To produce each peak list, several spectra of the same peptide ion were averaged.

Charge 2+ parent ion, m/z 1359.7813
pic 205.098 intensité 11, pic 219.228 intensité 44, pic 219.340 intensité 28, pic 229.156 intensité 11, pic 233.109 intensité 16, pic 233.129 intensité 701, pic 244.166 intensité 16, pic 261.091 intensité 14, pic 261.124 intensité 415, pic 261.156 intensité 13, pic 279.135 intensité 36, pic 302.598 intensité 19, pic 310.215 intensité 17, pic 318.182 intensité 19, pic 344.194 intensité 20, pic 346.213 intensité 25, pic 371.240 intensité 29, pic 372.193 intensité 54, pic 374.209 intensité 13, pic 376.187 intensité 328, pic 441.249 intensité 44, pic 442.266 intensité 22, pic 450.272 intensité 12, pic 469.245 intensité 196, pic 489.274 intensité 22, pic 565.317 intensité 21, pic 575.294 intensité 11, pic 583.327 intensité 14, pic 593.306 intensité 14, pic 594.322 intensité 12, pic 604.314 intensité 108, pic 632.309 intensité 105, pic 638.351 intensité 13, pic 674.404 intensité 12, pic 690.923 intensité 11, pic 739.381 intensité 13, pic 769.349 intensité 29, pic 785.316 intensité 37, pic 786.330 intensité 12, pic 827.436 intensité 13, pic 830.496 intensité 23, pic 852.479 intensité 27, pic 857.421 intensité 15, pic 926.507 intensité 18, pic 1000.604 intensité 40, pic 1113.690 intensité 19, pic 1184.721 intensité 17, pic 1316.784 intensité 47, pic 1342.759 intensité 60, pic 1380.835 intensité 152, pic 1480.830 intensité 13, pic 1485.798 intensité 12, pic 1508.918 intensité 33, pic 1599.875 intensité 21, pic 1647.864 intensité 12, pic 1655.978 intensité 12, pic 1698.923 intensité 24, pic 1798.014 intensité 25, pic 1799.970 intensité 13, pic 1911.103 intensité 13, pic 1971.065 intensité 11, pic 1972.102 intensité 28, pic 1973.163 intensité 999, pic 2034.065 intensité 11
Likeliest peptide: QVSAPLVLIVVNNNGGQIFSLLPTPK
Match confidence: probable, 90%
Chemical formula: C125H208N32O35
Calculated mass: 2717.5480 Da
Explained intensity: 4%
Peak labels: 1798.014 (y17) | 1698.923 (y16) | 442.266 (y4) | 1599.875 (y15) | 244.166 (y2) | 1799.970 (b18-17) | 1911.103 (y18) | 1485.798 (y14) | 2034.065 (b20-17)

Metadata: Sample source (organism): Escherichia coli. Fragmentation by HCD.